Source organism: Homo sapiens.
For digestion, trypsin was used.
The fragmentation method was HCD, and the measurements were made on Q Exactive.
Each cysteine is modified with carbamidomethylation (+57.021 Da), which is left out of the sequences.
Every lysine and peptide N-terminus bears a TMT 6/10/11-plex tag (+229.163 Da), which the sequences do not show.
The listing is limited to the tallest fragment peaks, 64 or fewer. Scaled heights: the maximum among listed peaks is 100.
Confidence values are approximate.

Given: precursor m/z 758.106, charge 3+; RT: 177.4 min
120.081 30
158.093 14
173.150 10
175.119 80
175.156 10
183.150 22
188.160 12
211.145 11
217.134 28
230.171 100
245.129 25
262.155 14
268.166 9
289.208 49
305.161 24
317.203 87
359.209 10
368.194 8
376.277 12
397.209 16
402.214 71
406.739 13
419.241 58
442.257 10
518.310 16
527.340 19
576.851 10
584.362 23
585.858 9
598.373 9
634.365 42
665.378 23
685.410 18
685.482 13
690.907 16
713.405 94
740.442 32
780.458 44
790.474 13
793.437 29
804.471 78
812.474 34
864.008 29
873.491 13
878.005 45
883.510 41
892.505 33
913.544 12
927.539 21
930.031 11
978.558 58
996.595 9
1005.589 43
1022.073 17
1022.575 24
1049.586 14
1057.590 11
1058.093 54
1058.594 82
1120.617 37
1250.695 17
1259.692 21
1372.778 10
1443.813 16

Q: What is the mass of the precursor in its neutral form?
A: 2271.296 Da, i.e. (m/z − 1.00728) × 3.

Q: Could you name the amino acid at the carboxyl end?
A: Arginine, symbol R.

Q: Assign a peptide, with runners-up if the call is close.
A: SPLGEVAIRDIVQFVPFR [confident, 99%]

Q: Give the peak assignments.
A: 175.119 is y1, 419.241 is y3, 518.310 is y4, 665.378 is y5, 793.437 is y6, 892.505 is y7, 1005.589 is y8, 1120.617 is y9, 780.458 is y13 2+, 873.491 is y15 2+, 930.031 is y16 2+, 978.558 is y17 2+, 317.203 is b1, 527.340 is b3, 584.362 is b4, 713.405 is b5, 812.474 is b6, 883.510 is b7, 996.595 is b8, 576.851 is b9 2+, 634.365 is b10 2+, 690.907 is b11 2+, 740.442 is b12 2+, 804.471 is b13 2+, 878.005 is b14 2+, 927.539 is b15 2+, 158.093 is y1-NH3, 305.161 is y2-NH3, 402.214 is y3-NH3, 1259.692 is y10-NH3, 1372.778 is y11-NH3, 1443.813 is y12-NH3, 1250.695 is b10-NH3, 289.208 is a1, 685.410 is a5, 183.150 is int. PL-CO, 211.145 is int. PL, 217.134 is int. PF-CO, 245.129 is int. PF, 268.166 is int. PLG, 397.209 is int. PLGE, 120.081 is Imm-F, 230.171 is tag ion

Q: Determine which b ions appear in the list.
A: b1, b3, b4, b5, b6, b7, b8, b9, b10, b11, b12, b13, b14 and b15.

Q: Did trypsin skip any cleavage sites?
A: 1 altogether: after R9.

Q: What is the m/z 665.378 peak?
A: That peak, m/z 665.378, is y5: the last 5 residues (FVPFR), charge 1+.